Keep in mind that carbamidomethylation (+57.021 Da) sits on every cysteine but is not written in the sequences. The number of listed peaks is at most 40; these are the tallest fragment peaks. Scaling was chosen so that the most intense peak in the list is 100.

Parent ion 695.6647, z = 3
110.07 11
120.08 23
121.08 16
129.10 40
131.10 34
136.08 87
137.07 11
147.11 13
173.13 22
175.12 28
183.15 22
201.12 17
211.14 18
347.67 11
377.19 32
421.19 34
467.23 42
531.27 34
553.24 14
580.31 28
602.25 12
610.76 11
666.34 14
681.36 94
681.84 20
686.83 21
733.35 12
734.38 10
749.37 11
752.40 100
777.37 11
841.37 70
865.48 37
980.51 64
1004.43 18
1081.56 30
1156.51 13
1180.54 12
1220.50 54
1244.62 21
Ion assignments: 175.12: y1 | 467.23: y3 | 580.31: y4 | 681.36: y5 | 752.40: y6 | 865.48: y7 | 980.51: y8 | 1081.56: y9 | 1244.62: y10 | 377.19: b3 | 531.27: b5 | 347.67: b6^2 | 841.37: b7 | 421.19: b7^2 | 1004.43: b8 | 553.24: b9^2 | 1220.50: b10 | 610.76: b10^2 | 734.38: y6-H2O | 777.37: b7-CH4SO | 1156.51: b10-CH4SO | 136.08: immonium Y
Call: RGYPGYM[Oxidation]YTDLATIYER (0.99)
Mods: oxidation on M7; Monoisotopic mass: 2083.9673 Da; Residues whose order the peaks leave open: R1-Y3, P4-G5, Y15-E16

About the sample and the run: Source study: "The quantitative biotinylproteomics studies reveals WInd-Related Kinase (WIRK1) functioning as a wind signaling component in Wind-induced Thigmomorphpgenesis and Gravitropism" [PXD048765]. Taxonomy: Arabidopsis thaliana. Conditions of this sample: material: aerial parts; treatment: wind 4 m/s for 5 min; genotype: MKK2-TurboID transgenic. Instrument used: Orbitrap Fusion Lumos.